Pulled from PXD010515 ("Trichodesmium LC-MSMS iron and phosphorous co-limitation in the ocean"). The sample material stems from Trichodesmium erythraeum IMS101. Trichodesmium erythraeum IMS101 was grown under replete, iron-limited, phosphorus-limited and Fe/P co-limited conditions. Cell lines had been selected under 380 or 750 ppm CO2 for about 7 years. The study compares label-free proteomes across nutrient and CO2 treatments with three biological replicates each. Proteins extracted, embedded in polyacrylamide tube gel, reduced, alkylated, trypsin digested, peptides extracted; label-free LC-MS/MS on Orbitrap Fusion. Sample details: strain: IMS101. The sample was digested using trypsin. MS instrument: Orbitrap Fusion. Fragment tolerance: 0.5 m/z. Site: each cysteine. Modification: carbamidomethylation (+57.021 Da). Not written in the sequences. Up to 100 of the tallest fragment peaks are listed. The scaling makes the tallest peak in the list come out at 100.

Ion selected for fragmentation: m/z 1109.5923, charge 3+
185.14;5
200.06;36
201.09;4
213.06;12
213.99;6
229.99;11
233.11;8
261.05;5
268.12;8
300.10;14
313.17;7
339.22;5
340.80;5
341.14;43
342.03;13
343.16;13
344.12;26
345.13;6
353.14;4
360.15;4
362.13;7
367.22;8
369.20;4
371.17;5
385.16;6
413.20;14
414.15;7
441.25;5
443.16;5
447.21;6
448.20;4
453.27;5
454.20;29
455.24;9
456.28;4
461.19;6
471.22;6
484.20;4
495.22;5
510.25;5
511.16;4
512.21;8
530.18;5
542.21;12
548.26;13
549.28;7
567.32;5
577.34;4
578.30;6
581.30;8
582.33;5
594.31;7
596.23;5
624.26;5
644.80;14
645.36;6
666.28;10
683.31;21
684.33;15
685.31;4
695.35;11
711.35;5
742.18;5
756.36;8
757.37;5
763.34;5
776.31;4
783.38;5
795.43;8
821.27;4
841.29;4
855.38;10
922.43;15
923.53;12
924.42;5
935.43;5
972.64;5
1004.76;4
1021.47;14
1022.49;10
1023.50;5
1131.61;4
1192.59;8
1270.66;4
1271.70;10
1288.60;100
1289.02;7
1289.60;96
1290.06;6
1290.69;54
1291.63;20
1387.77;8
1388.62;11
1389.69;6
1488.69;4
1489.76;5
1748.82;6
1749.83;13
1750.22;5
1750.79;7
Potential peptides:
#1 [Acetyl]-VAQLQTPSLSVPSDLPYTVPGLVQVFTSGQR | 0.99
Modified residues: acetylation on the N-terminus
Calculated monoisotopic mass: 3325.7558 Da
Precursor error: -0.2 ppm
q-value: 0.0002
Organism: Trichodesmium erythraeum
Annotation: 185.14 (a2) | 213.06 (b2) | 313.17 (a3) | 341.14 (b3) | 343.16 (y3-NH3) | 360.15 (y3) | 447.21 (y4) | 454.20 (b4) | 455.24 (b4 13C) | 530.18 (y5-H2O) | 548.26 (y5) | 596.23 (y11^2) | 644.80 (y12^2) | 666.28 (b6-NH3) | 683.31 (b6) | 695.35 (y6) | 763.34 (b7-NH3) | 776.31 (y7-H2O) | 922.43 (y8) | 1021.47 (y9) | 1022.49 (y9 13C) | 1270.66 (y12-H2O) | 1271.70 (y12-NH3) | 1288.60 (y12) | 1387.77 (y13) | 1488.69 (y14) | 1748.82 (y16)